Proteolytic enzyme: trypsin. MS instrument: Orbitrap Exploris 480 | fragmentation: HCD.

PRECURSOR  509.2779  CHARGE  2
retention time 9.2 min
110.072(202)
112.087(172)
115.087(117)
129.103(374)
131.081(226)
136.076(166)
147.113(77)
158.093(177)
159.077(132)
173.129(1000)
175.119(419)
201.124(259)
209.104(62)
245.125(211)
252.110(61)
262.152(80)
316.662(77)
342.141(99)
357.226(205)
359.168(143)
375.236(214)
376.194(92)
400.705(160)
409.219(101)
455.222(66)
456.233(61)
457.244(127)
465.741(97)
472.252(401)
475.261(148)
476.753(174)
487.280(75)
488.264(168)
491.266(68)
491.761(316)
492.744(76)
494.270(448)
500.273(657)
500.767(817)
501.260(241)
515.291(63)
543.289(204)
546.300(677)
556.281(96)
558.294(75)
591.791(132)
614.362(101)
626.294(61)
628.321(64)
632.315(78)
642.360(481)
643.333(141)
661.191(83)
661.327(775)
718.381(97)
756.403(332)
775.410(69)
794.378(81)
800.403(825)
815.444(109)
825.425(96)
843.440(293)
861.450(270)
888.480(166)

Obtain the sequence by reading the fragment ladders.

Precursor (2+) at m/z 509.2779: neutral mass 1016.541 Da.

y ladder, starting at 19.018 for water plus a proton, read from the C-terminus:
y1 175.119: +156.101 = R
y2 262.152: +87.033 = S
y3 376.194: +114.042 = N
y4 475.261: +99.067 = V
y5 546.300: +71.039 = A
y6 661.327: +115.027 = D
Interval from the last y ion to the full peptide (MH+): 356.22 = a gap, not read here

b ladder (N-terminus first), start = proton (1.007):
b2 201.124: +200.117 = a gap (could be L/I + S, or T + V, in either order)
b3 357.226: +156.102 = R
b4 472.252: +115.026 = D
b5 543.289: +71.037 = A
b6 642.360: +99.071 = V
b7 756.403: +114.043 = N
b8 843.440: +87.037 = S
Going from the last b ion to the whole peptide (MH+ minus water): 156.10 = R

Result: [gap 200.117]RDAVNSR, incomplete where a mass is shown.

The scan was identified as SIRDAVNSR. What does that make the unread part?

- SI: calculated 200.116, observed 200.117
Its calculated mass is 1016.536 Da, and the precursor gives 1016.541.

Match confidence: 0.99
Peaks accounted for: 112.087 (imm. R-NH3), 158.093 (y1-NH3), 173.129 (a2), 175.119 (y1), 201.124 (b2), 245.125 (y2-NH3), 262.152 (y2), 357.226 (b3), 359.168 (y3-NH3), 376.194 (y3), 400.705 (y7-NH3++), 409.219 (y7++), 455.222 (b4-NH3), 472.252 (b4), 475.261 (y4), 500.273 (prec-H2O++), 500.767 (prec-NH3++), 515.291 (a5), 543.289 (b5), 546.300 (y5), 614.362 (a6), 642.360 (b6), 661.327 (y6), 756.403 (b7), 800.403 (y7-NH3), 815.444 (a8), 825.425 (b8-H2O), 843.440 (b8)